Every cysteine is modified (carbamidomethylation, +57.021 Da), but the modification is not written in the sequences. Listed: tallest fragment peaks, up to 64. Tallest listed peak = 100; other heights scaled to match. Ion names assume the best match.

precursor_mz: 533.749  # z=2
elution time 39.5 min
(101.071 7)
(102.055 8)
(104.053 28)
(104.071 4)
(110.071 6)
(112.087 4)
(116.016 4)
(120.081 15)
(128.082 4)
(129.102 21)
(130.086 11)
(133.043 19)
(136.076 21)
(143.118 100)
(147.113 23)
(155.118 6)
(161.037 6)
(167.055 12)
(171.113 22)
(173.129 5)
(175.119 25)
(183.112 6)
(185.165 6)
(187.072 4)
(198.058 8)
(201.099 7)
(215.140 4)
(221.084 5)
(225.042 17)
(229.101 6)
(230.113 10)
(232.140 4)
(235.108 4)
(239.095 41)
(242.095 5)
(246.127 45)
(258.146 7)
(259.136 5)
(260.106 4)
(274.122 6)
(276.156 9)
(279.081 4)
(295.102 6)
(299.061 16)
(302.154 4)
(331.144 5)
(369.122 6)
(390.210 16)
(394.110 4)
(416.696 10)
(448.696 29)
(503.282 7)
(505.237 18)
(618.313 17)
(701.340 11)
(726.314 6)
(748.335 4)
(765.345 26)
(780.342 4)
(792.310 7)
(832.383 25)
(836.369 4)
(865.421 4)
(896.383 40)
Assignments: immonium E at 102.055; immonium M at 104.053; y1-H2O+ at 129.102; y1-NH3+ at 130.086; a2+ at 143.118; y1+ at 147.113; b2+ at 171.113; y2-H2O+ at 258.146; y2+ at 276.156; MM[+15.9949] internal at 279.081; b3+ at 302.154; MM[+15.9949]D internal at 394.110; y7-CH4SO++ at 416.696; y7++ at 448.696; y4+ at 503.282; y8++ at 505.237; y5+ at 618.313; y6+ at 765.345; y7-CH4SO+ at 832.383; y7+ at 896.383
Proposed sequence: GIMM[+15.9949]DNIEK
How sure: almost certain
Modified residues: oxidation on M4 | Formula: C43H75N11O16S2 | Calculated monoisotopic mass: 1065.4835 Da | Backbone bonds with an ion: 7 of 8 | Neutral mass: 1065.483 Da | Stretches of unproven order: N6-I7

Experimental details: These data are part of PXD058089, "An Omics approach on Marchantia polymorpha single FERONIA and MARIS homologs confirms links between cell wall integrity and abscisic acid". Organism(s): Marchantia polymorpha. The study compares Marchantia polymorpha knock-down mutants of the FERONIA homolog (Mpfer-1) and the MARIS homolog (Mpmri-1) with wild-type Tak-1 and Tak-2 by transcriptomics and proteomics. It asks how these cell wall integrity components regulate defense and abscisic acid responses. Conditions of this sample: run type: fraction series; material: thallus with rhizoids; pooled conditions: Tak-1, Tak-2, Mpfer-1, Mpmri-1; extract: strong cation exchange fractionation; fraction: SCX fraction 6. The sample was digested using trypsin. The fragmentation method was HCD, and the measurements were made on Q Exactive Plus.